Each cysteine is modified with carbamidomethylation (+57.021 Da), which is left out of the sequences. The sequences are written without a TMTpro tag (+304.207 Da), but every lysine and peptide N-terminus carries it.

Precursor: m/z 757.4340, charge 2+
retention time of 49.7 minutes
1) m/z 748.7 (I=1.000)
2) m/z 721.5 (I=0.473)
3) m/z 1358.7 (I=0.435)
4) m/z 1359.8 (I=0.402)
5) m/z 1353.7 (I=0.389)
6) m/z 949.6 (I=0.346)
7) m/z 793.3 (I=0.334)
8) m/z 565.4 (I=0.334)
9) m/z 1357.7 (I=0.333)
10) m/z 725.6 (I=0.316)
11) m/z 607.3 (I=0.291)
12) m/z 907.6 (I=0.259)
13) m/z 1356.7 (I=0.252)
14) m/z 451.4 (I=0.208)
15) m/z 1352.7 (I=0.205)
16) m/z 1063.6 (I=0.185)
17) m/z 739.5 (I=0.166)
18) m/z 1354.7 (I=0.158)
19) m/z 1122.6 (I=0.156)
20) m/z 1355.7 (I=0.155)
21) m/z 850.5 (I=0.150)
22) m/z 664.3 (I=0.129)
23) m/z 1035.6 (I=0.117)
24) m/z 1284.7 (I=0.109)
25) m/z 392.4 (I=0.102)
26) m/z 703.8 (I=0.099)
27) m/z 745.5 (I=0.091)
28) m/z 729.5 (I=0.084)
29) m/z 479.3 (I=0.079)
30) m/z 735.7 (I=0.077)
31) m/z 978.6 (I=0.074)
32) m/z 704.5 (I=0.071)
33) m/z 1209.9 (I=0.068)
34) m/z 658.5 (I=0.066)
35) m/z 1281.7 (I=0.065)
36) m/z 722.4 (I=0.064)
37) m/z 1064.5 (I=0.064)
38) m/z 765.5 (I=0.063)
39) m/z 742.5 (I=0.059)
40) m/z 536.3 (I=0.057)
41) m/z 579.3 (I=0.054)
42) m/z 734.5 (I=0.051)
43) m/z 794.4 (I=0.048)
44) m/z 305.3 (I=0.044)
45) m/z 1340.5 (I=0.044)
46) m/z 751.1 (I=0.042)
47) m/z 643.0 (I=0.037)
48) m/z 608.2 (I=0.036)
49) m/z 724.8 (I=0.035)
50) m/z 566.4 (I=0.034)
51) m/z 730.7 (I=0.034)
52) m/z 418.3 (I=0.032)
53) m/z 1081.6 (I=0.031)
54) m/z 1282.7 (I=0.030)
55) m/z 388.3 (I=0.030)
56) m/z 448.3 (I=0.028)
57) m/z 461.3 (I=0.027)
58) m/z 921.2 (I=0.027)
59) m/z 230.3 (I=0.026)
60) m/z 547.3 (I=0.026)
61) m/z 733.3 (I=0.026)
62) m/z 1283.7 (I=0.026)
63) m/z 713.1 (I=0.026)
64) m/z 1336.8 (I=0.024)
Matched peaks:
* 451.4 = y1
* 565.4 = y2
* 664.3 = y3
* 721.5 = y4
* 907.6 = y5
* 978.6 = y6
* 1035.6 = y7
* 1122.6 = y8
* 392.4 = b1
* 479.3 = b2
* 536.3 = b3
* 607.3 = b4
* 793.3 = b5
* 850.5 = b6
* 949.6 = b7
* 1063.6 = b8
* 547.3 = y2-H2O
* 461.3 = b2-H2O
* 579.3 = a4
* 765.5 = a5
* 748.7 = prec-H2O++
* 566.4 = y2 isotope
* 608.2 = b4 isotope
* 722.4 = y4 isotope
* 794.4 = b5 isotope
* 1064.5 = b8 isotope
Proposed peptide: SSGAWGVNK
Estimated confidence: confident, 99%
Calculated mass: 1512.8546 Da
Mass error: -0.7 ppm
Backbone bonds with an ion: 8 of 8
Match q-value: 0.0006
Source protein: Mitotic checkpoint serine/threonine-protein kinase BUB1 (BUB1, O43683)
Protein positions: 510-518
Protein's organism: Homo sapiens

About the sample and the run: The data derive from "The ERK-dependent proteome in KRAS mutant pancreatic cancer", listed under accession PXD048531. Taxon: Homo sapiens. Sample conditions: material: cultured cells; health: pancreatic ductal adenocarcinoma (KRAS mutant); extract: total peptides (global proteome); multiplexed conditions: SCH772984 1 uM vs vehicle (DMSO), 1 h and 24 h; fraction: 15. The digest was prepared with trypsin. Instrument used: Orbitrap Fusion Lumos. Fragmentation used: CID. MS2 resolution: low (0.5 m/z tolerance).